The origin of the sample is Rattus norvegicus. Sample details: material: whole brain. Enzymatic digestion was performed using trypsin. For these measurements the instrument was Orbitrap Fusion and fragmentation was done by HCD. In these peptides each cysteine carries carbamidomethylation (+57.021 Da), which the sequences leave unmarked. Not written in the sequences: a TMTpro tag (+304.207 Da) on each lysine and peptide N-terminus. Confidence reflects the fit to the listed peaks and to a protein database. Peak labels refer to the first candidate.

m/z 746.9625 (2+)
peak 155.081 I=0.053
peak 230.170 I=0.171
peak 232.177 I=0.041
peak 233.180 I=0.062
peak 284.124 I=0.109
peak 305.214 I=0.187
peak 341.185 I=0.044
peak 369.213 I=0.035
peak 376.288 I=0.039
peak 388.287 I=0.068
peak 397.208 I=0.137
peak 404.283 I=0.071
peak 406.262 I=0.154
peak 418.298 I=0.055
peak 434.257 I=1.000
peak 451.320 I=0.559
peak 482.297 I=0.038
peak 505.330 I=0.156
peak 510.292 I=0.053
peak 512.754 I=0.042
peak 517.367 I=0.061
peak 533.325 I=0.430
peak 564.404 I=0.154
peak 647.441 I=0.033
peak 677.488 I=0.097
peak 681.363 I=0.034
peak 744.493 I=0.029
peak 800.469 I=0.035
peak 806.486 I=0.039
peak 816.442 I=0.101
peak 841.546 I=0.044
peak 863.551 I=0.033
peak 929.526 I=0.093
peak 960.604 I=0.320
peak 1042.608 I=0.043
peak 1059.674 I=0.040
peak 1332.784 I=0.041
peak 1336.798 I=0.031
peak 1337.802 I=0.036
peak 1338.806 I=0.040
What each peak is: y1 (451.320), y2 (564.404), y3 (677.488), y5 (863.551), y6 (960.604), y7 (1059.674), b1 (434.257), b2 (533.325), b5 (816.442), b6 (929.526), b7 (1042.608), a1 (406.262), a2 (505.330), internal-PG (155.081), internal-PGE (284.124), internal-PGEL (397.208), internal-PGELI (510.292), tag ion (305.214)
First choice: EVPGELIK, 99%
Molecular formula: C56[13C]14H119N11[15N]4O19
Calculated monoisotopic mass: 1491.9158 Da
Share of listed intensity explained: 77%
Backbone bonds with an ion: 6 of 7
Taxon: Rattus norvegicus
Neutral mass: 1491.910 Da
Stretches of unproven order: G4-E5